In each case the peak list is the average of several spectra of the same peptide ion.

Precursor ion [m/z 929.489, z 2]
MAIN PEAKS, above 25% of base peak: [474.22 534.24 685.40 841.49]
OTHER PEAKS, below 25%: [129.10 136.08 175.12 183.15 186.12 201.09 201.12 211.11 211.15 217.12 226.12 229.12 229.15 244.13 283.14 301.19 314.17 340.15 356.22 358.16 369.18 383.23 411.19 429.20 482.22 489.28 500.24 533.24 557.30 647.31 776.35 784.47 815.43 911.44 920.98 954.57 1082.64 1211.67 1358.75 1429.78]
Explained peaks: 685.40 y(6) | 841.49 y(8) | 1358.75 y(12) | 1082.64 y(10) | 1211.67 y(11) | 954.57 y(9) | 1429.78 y(13) | 201.12 a(2) | 411.19 b(4)-H2O | 429.20 b(4) | 229.12 b(2) | 211.11 b(2)-H2O | 784.47 y(7) | 647.31 b(6) | 129.10 y(1)-H2O | 500.24 b(5) | 201.09 int. EA | 815.43 y(15)^2 | 358.16 b(3) | 482.22 b(5)-H2O | 489.28 y(4) | 920.98 p-NH3^2 | 340.15 b(3)-H2O | 186.12 y(2)-H2O | 776.35 b(7)
Interpretation: EVEAAFEQLGVPVREGK
Conf.: almost certain, 99%
Elemental formula: C82H132N22O27
Protein: Iron-sulfur cluster assembly protein SufB (sufB, P77522)
Location: 122-138
Species: Escherichia coli

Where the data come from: Sample organism: Escherichia coli. The spectra were recorded with HCD fragmentation.